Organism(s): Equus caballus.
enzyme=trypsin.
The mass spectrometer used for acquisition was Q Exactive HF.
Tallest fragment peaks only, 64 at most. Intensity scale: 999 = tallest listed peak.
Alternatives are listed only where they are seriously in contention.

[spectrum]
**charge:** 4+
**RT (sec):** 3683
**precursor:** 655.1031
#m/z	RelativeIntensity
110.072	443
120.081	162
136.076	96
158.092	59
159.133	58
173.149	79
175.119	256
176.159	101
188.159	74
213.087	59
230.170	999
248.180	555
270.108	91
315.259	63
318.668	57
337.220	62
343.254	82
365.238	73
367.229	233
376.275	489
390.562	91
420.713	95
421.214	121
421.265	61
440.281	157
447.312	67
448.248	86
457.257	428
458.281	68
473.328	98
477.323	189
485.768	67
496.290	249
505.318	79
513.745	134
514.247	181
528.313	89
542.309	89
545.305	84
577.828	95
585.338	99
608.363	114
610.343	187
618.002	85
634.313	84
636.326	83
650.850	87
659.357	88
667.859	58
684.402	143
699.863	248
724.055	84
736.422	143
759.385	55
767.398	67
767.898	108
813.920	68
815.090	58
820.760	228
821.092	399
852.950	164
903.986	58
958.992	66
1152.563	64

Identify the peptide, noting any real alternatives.
[TMT6plex]-ARPFPDGLAEDIDK[TMT6plex]GEVSSR, 0.99

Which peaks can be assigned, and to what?
120.081: Imm-F, 158.092: y(1)-17, 175.119: y(1), 230.170: cleaved tag, 270.108: int(PDG), 440.281: b(2)-17, 448.248: y(4), 457.257: b(6)(2+), 485.768: b(7)(2+), 496.290: y(7)(2+), 542.309: b(8)(2+), 577.828: b(9)(2+), 610.343: y(9)(2+), 634.313: y(6), 650.850: precursor-17(4+), 659.357: int(DK[TMT6plex]GE), 667.859: y(10)(2+), 684.402: b(4)-17, 699.863: b(11)(2+), 724.055: b(16)(3+), 759.385: y(12)-17(2+), 767.898: y(12)(2+), 813.920: b(13)(2+), 852.950: y(14)(2+), 958.992: y(16)(2+)